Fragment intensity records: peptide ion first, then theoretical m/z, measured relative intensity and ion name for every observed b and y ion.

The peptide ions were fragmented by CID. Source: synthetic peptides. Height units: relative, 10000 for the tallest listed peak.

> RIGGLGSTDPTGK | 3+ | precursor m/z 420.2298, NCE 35
[
- 147.113,858 y1
- 153.095,41 y3++
- 201.621,1698 y4++
- 204.134,269 y2
- 249.163,618 b5++
- 259.134,488 y5++
- 270.192,682 b2
- 277.674,1002 b6++
- 305.182,479 y3
- 309.658,2761 y6++
- 321.190,3557 b7++
- 327.214,650 b3
- 353.174,3157 y7++
- 371.714,2213 b8++
- 381.685,2703 y8++
- 384.235,3003 b4
- 402.235,10000 y4
- 429.227,1599 b9++
- 438.227,427 y9++
- 466.738,423 y10++
- 477.754,393 b10++
- 495.249,585 y11++
- 497.319,5566 b5
- 517.262,4878 y5
- 528.278,2517 b11++
- 551.791,671 y12++
- 554.341,2198 b6
- 556.788,617 b12++
- 618.309,3066 y6
- 641.373,1727 b7
- 705.341,984 y7
- 742.421,514 b8
- 762.363,331 y8
- 857.448,123 b9
]

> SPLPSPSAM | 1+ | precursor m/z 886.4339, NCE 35
[
- 298.176,261 b3
- 308.127,73 y3
- 395.229,169 b4
- 405.180,3916 y4
- 482.261,1101 b5
- 492.212,335 y5
- 579.314,96 b6
- 589.265,10000 y6
- 666.346,410 b7
- 702.349,2421 y7
- 737.383,1554 b8
- 799.402,232 y8
]

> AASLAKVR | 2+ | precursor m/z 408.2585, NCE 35
[
- 143.081,402 b2
- 175.119,1121 y1
- 230.114,515 b3
- 237.163,106 y4++
- 274.187,502 y2
- 293.705,685 y5++
- 337.221,5205 y6++
- 343.198,800 b4
- 372.740,2212 y7++
- 402.282,10000 y3
- 414.235,156 b5
- 473.319,3176 y4
- 542.330,295 b6
- 586.404,879 y5
- 641.398,490 b7
- 673.436,1530 y6
- 744.473,91 y7
]

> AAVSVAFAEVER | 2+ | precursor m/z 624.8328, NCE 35
[
- 175.119,91 y1
- 242.150,312 b3
- 304.162,1204 y2
- 329.182,594 b4
- 403.230,1425 y3
- 411.211,357 y7++
- 428.250,1674 b5
- 499.287,2235 b6
- 504.261,494 y9++
- 532.273,3186 y4
- 553.796,1381 y10++
- 589.314,117 y11++
- 603.310,4592 y5
- 646.356,1124 b7
- 717.393,1667 b8
- 750.378,6255 y6
- 821.415,10000 y7
- 846.436,785 b9
- 920.484,1223 y8
- 945.504,1079 b10
- 1007.516,1711 y9
- 1074.547,1348 b11
- 1106.584,113 y10
- 1177.621,23 y11
]

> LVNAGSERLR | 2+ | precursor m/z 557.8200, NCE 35
[
- 175.119,1753 y1
- 213.160,2006 b2
- 288.203,1652 y2
- 327.203,1681 b3
- 330.693,173 y5++
- 359.204,612 y6++
- 394.722,1531 y7++
- 398.240,733 b4
- 414.222,243 b8++
- 444.304,4395 y3
- 451.744,6938 y8++
- 455.261,356 b5
- 501.278,2367 y9++
- 542.293,1057 b6
- 573.347,363 y4
- 660.379,346 y5
- 671.336,524 b7
- 717.400,1735 y6
- 788.437,959 y7
- 827.437,1813 b8
- 902.480,10000 y8
- 940.521,3662 b9
- 1001.549,257 y9
]

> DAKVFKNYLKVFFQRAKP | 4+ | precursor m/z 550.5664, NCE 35
[
- 158.087,4 b3++
- 158.105,4 y3++
- 187.071,414 b2
- 200.459,598 y5+++
- 230.471,85 b6+++
- 236.156,90 y4++
- 244.166,342 y2
- 249.482,263 y6+++
- 268.485,139 b7+++
- 281.155,275 b5++
- 298.505,348 y7+++
- 300.185,277 y5++
- 315.166,957 b3
- 315.203,957 y3
- 345.203,440 b6++
- 360.534,113 b9+++
- 373.719,355 y6++
- 374.226,701 y9+++
- 402.224,596 b7++
- 403.233,437 b10+++
- 414.235,3491 b4
- 436.255,532 b11+++
- 447.253,1467 y7++
- 466.275,1514 y11+++
- 471.304,932 y4
- 483.756,523 b8++
- 485.278,1257 b12+++
- 496.787,2634 y8++
- 504.289,10000 y12+++
- 534.301,880 b13+++
- 540.298,303 b9++
- 546.987,13 y13+++
- 560.835,2195 y9++
- 561.303,4636 b5
- 596.010,8081 y14+++
- 599.362,1572 y5
- 604.345,1962 b10++
- 617.377,2098 y10++
- 652.700,1458 b16+++
- 653.880,1410 b11++
- 671.731,5928 y16+++
- 689.398,5522 b6
- 698.909,5552 y11++
- 727.414,1276 b12++
- 746.431,1476 y6
- 755.930,5850 y12++
- 800.948,315 b13++
- 803.441,318 b7
- 819.978,998 y13++
- 864.977,283 b14++
- 893.499,2883 y7
- 893.512,2883 y14++
- 943.028,508 b15++
- 943.046,508 y15++
- 966.504,256 b8
- 978.546,699 b16++
- 992.568,698 y8
- 1042.594,39 b17++
- 1042.612,39 y17++
- 1079.588,803 b9
- 1120.663,122 y9
- 1207.683,58 b10
- 1233.747,5 y10
- 1306.752,9 b11
- 1396.810,30 y11
- 1453.820,4 b12
]

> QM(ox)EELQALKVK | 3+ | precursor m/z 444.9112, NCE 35
[
- 147.113,309 y1
- 187.642,71 y3++
- 244.184,379 y4++
- 246.181,360 y2
- 276.101,204 b2
- 279.702,1747 y5++
- 343.732,2278 y6++
- 374.276,975 y3
- 400.274,5366 y7++
- 405.144,79 b3
- 464.795,2954 y8++
- 487.360,1858 y4
- 529.316,10000 y9++
- 534.186,1027 b4
- 544.276,529 b9++
- 558.397,4583 y5
- 593.810,856 b10++
- 602.834,1047 y10++
- 647.271,1159 b5
- 686.456,719 y6
- 775.329,199 b6
- 799.540,31 y7
- 846.366,99 b7
- 959.450,55 b8
- 1087.545,10 b9
]